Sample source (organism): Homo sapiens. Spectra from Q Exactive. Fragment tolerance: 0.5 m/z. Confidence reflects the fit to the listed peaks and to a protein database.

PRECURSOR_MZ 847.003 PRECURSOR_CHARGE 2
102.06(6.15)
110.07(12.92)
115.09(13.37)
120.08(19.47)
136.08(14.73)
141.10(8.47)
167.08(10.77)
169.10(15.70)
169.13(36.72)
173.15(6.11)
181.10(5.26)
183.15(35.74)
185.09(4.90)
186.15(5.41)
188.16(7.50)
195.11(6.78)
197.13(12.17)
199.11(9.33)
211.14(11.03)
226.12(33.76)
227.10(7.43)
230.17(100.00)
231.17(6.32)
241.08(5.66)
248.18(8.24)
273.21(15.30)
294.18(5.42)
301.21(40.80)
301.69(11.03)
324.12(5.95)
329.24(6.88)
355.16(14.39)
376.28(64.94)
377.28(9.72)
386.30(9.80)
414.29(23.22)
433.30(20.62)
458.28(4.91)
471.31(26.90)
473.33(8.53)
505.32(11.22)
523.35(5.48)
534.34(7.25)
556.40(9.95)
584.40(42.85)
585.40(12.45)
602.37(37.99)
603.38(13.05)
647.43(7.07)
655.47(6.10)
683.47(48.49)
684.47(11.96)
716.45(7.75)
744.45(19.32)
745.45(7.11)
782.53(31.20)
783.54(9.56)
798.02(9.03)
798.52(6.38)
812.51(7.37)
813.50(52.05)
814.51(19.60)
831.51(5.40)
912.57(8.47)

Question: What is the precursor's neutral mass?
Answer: Evaluating 2 × (m/z − 1.00728) gives 1691.991 Da.

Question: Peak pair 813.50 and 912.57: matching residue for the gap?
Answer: The gap amounts to 99.07; the matching residue is valine (V) at residue mass 99.07.

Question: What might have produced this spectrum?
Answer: (tmt)-RS(ph)EVVPARLK(tmt), very strong, 99%

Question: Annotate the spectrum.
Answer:
- 376.28: y1
- 813.50: y5
- 683.47: b4-98
- 584.40: b3-98
- 782.53: b5-98
- 471.31: y2-18
- 814.51: y5 iso1
- 585.40: b3-98 iso1
- 684.47: b4-98 iso1
- 386.30: b1
- 377.28: y1 iso1
- 783.54: b5-98 iso1
- 798.02: p-98^2
- 912.57: y6
- 716.45: y4